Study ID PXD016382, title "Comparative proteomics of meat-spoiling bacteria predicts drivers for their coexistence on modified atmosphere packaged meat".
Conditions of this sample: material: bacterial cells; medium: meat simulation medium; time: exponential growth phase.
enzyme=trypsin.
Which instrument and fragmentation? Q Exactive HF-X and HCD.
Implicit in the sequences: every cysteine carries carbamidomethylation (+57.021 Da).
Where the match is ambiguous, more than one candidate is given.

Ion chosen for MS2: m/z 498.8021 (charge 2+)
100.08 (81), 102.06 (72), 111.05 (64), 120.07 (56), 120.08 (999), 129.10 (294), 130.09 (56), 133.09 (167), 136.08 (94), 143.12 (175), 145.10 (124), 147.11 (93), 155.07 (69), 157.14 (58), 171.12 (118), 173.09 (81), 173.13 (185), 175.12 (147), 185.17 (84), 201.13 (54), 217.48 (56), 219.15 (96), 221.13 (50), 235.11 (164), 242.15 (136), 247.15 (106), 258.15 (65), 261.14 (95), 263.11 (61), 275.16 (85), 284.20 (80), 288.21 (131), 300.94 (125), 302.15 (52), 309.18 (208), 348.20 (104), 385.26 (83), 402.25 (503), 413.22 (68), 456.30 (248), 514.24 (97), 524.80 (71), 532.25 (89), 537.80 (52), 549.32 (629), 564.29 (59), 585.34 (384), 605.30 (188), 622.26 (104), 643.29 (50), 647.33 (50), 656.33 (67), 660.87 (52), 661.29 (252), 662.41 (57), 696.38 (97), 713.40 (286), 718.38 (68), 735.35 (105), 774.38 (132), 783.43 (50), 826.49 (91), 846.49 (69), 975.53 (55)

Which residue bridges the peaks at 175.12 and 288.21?
The peaks are 113.09 apart, matching leucine or isoleucine (L/I) with residue mass 113.08.

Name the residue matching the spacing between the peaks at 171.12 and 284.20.
The observed gap, 113.08, agrees with the residue mass of leucine or isoleucine (L/I), 113.08.

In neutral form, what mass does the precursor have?
995.590 Da, which is the difference m/z − 1.00728 multiplied by 2.

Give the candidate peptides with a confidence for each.
GLLQEAPLR (high, 99%)

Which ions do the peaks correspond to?
102.06 immonium E, 143.12 a2, 171.12 b2, 175.12 y1, 284.20 b3, 288.21 y2, 348.20 y6-18^2, 385.26 y3, 456.30 y4, 585.34 y5, 696.38 y6-17, 713.40 y6, 826.49 y7

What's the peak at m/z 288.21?
Peak m/z 288.21 -> y2: the last 2 residues (LR), charge 1+.

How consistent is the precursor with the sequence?
The error is +13.3 ppm, given a calculated m/z of 498.7955.